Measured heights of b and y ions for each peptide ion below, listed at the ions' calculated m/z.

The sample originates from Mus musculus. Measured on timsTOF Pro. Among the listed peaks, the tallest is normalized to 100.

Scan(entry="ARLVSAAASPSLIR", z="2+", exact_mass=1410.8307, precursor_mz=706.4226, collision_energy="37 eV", mz=np.array([440.298, 598.367, 672.404, 740.441, 743.441, 814.478, 827.473, 885.515, 972.547, 1071.616]), abundance=np.array([40, 54, 100, 72, 96, 49, 78, 90, 60, 66]), annotation=["b4", "b6", "y6", "b8", "y7", "y8", "b9", "y9", "y10", "y11"])

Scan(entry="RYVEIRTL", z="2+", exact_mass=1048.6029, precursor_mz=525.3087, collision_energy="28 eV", mz=np.array([320.172, 389.251, 419.240, 502.335, 548.283, 631.377, 661.367, 730.446, 893.509]), abundance=np.array([29, 41, 54, 100, 64, 51, 48, 33, 73]), annotation=["b2", "y3", "b3", "y4", "b4", "y5", "b5", "y6", "y7"])

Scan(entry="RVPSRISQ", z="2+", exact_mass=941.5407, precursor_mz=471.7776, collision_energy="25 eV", mz=np.array([347.193, 353.230, 440.262, 503.294, 590.326, 596.363, 687.378, 709.447, 786.447, 796.479]), abundance=np.array([27, 25, 24, 32, 45, 13, 100, 28, 90, 29]), annotation=["y3", "b3", "b4", "y4", "y5", "b5", "y6", "b6", "y7", "b7"])

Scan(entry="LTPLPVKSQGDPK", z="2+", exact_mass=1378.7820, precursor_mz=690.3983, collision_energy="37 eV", mz=np.array([312.192, 425.276, 522.329, 631.305, 759.400, 858.468, 955.521, 1068.605]), abundance=np.array([77, 73, 28, 31, 34, 27, 100, 26]), annotation=["b3", "b4", "b5", "y6", "y7", "y8", "y9", "y10"])

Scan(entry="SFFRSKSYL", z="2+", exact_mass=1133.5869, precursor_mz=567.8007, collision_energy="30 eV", mz=np.array([295.165, 382.197, 510.292, 538.277, 597.324, 625.309, 753.404, 753.425, 840.436, 900.494, 1003.500]), abundance=np.array([24, 46, 54, 35, 36, 59, 100, 44, 100, 67, 54]), annotation=["y2", "y3", "y4", "b4", "y5", "b5", "b6", "y6", "b7", "y7", "b8"])